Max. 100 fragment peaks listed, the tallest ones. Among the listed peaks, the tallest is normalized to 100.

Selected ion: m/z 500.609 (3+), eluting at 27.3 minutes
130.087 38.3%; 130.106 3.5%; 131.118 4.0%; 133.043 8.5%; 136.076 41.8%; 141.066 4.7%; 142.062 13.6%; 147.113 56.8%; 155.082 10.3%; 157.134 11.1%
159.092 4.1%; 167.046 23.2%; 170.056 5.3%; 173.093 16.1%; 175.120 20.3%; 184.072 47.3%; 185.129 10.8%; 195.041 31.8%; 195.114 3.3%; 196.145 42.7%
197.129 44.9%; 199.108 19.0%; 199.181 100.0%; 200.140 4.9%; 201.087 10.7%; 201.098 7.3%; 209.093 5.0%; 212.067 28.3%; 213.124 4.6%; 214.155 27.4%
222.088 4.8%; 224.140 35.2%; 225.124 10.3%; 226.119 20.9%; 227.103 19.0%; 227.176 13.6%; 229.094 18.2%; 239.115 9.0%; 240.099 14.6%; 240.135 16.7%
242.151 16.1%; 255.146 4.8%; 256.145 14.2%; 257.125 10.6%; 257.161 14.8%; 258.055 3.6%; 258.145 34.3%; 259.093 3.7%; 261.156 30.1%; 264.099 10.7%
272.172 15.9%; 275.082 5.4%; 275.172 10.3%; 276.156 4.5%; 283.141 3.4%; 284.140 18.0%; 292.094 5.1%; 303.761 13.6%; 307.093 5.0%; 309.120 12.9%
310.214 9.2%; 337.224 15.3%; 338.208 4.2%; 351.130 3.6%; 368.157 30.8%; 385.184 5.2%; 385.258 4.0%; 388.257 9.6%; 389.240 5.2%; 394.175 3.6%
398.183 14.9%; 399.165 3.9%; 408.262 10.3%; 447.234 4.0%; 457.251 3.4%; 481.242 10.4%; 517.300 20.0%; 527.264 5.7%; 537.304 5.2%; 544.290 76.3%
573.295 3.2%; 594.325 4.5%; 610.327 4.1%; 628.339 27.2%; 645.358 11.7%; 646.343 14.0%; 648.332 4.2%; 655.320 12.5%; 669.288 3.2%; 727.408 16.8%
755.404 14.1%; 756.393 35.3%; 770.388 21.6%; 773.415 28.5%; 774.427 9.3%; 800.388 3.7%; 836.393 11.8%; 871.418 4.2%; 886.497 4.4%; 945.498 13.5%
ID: QLIAEGNKEELQK (firm)
Modifications: none
Monoisotopic mass: 1498.7991 Da
Backbone bonds with an ion: 8 of 12
From protein: Phosphoglucomutase 2 (PGM2, A0A3Q2GWI8)
Residues: 44-56
Identified fragments: 130.087: y1-NH3; 147.113: y1; 214.155: a2; 224.140: b2-H2O; 225.124: b2-NH3; 242.151: b2; 257.161: y2-H2O; 258.145: y2-NH3; 275.172: y2; 337.224: b3-H2O; 338.208: b3-NH3; 388.257: y3; 408.262: b4-H2O; 517.300: y4; 537.304: b5-H2O; 573.295: y10(2+); 594.325: b6-H2O; 646.343: y5; 945.498: y8
Another precursor seems to contribute: LIQQQLEK (2+, m/z 500.30): 227.176: b2; 276.156: y2; 389.240: y3; 645.358: y5; 773.415: y6; 886.497: y7

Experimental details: The sample was prepared from Equus caballus. Sample details: material: dental pulp of cheek tooth; extract: guanidine hydrochloride extract. Digestion: trypsin. Acquired on Q Exactive HF.